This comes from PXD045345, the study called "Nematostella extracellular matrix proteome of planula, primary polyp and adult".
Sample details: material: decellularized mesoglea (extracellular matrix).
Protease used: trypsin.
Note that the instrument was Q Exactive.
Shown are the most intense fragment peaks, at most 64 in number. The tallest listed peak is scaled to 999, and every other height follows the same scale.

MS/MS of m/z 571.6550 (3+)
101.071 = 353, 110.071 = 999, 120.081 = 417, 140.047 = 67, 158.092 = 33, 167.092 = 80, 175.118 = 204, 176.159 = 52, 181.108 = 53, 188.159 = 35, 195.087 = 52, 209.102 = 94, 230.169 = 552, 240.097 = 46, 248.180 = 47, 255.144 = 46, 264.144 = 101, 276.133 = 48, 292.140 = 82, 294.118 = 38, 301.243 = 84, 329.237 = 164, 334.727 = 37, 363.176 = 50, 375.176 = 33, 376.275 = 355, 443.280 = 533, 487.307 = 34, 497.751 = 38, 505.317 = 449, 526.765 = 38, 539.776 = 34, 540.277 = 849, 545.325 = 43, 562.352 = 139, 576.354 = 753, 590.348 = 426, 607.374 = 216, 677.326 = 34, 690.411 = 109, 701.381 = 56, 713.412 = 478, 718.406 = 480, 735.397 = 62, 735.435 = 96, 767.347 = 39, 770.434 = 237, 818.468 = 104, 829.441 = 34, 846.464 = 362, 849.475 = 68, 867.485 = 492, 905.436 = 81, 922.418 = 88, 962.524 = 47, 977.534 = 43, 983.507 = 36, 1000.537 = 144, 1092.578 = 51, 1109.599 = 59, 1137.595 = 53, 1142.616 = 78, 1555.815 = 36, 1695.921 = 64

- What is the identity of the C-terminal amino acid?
  K, that is, lysine.

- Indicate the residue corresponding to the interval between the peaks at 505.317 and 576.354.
  That is a gap of 71.037, so it matches alanine (A) (residue mass 71.037).

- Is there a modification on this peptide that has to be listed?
  Yes. Mods: a TMT 6/10/11-plex tag on the N-terminus and a TMT 6/10/11-plex tag on K11.

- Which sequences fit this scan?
  * [TMT6plex]-VNFQQPGHAEK[TMT6plex] 99%

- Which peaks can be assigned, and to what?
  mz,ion
101.071,imm Q
110.071,imm H
120.081,imm F
167.092,int GH-CO
181.108,int HA-CO
195.087,int GH
209.102,int HA
230.169,whole tag
276.133,int FQ
292.140,int PGH
301.243,a1
329.237,b1
363.176,int PGHA
376.275,y1
443.280,b2
487.307,y2-H2O
505.317,y2
562.352,a3
576.354,y3
590.348,b3
690.411,a4
701.381,b4-NH3
713.412,y4
718.406,b4
770.434,y5
818.468,a5
829.441,b5-NH3
846.464,b5
849.475,y6-H2O
867.485,y6
977.534,y7-H2O
983.507,b7-NH3
1000.537,b7
1109.599,a8
1137.595,b8

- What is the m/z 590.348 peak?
  m/z 590.348 is b3: the first 3 residues (VNF), charge 1+.

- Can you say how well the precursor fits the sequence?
  Referenced to the computed m/z of 571.6543, the error is +1.2 ppm.

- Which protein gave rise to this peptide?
  Polyadenylate-binding protein (NEMVEDRAFT_v1g230864, A7SSV8), residues 59 to 69.